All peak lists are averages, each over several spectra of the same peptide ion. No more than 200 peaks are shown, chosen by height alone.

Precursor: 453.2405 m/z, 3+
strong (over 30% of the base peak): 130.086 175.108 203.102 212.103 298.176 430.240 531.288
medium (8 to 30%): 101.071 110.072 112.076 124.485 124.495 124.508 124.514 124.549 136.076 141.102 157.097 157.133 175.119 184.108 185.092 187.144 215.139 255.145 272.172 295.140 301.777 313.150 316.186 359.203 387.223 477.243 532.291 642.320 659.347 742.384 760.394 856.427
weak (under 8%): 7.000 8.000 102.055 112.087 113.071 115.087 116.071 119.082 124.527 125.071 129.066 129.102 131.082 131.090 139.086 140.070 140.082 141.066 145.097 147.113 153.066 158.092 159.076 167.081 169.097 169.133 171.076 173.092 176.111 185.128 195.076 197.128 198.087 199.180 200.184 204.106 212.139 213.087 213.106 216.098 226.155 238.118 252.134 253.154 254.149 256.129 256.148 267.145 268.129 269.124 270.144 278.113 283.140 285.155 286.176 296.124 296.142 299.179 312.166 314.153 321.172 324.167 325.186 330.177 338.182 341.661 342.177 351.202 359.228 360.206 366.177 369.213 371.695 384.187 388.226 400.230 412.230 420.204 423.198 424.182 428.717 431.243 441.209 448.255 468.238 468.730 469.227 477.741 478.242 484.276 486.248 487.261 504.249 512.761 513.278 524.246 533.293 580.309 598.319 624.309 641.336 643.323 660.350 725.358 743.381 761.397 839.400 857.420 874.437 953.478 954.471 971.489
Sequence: TTLAPNTQTASPR, probability 0.99
Calculated mass: 1356.6997 Da; Bond coverage: 11 of 12; Protein: Lactose operon repressor (lacI, P03023); Organism: Escherichia coli; Order not shown by the fragments: none
Peaks accounted for: imm. Q at 101.07, imm. R-NH3 at 112.09, int. AS-CO at 131.08, int. AS-H2O at 141.07, int. AP-CO at 141.10, int. TA-CO at 145.10, int. LA-CO at 157.13, y1-NH3 at 158.09, int. AS at 159.08, int. AP at 169.10, int. TA at 173.09, a2 at 175.11, y1 at 175.12, a2 isotope at 176.11, int. PN-CO at 184.11, b2-H2O at 185.09, int. LA at 185.13, int. TL-CO at 187.14, int. TL-H2O at 197.13, int. NT-H2O at 198.09, b2 at 203.10, b2 isotope at 204.11, int. PN at 212.10, int. PN isotope at 213.11, int. TL at 215.14, int. NT at 216.10, int. ASP-H2O at 238.12, y2-NH3 at 255.15, int. ASP at 256.13, y2-NH3 isotope at 256.15, y2 at 272.17, int. APN at 283.14, int. TLA at 286.18, int. PNT-H2O at 295.14, int. PNT-H2O isotope at 296.14, b3-H2O at 298.18, b3-H2O isotope at 299.18, int. PNT at 313.15, int. PNT isotope at 314.15, b3 at 316.19, y6-H2O^2+ at 321.17, y6^2+ at 330.18, y3-NH3 at 342.18, y3 at 359.20, a4 at 359.23, y3 isotope at 360.21, b4-H2O at 369.21, y7-H2O^2+ at 371.70, int. APNT at 384.19, b4 at 387.22, b4 isotope at 388.23, y4-H2O at 412.23, y8-H2O^2+ at 428.72, y4 at 430.24, y4 isotope at 431.24, int. PNTQ at 441.21, y9-H2O^2+ at 477.24, y9-H2O^2+ isotope at 477.74, y9-H2O^2+ 2nd isotope at 478.24, b5 at 484.28, y9^2+ at 486.25, y10-H2O^2+ at 512.76, y5-H2O at 513.28, y5 at 531.29, y5 isotope at 532.29, y5 2nd isotope at 533.29, b6-H2O at 580.31, b6 at 598.32, y6-H2O at 641.34, y6-NH3 at 642.32, y6-NH3 isotope at 643.32, y6 at 659.35, y6 isotope at 660.35, y7-H2O at 742.38, y7-H2O isotope at 743.38, y7 at 760.39, y7 isotope at 761.40, y8-H2O at 856.43, y8-H2O isotope at 857.42, y8 at 874.44, y9-H2O at 953.48, y9-H2O isotope at 954.47, y9 at 971.49

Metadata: The sample under study is from Escherichia coli. Fragmentation | HCD.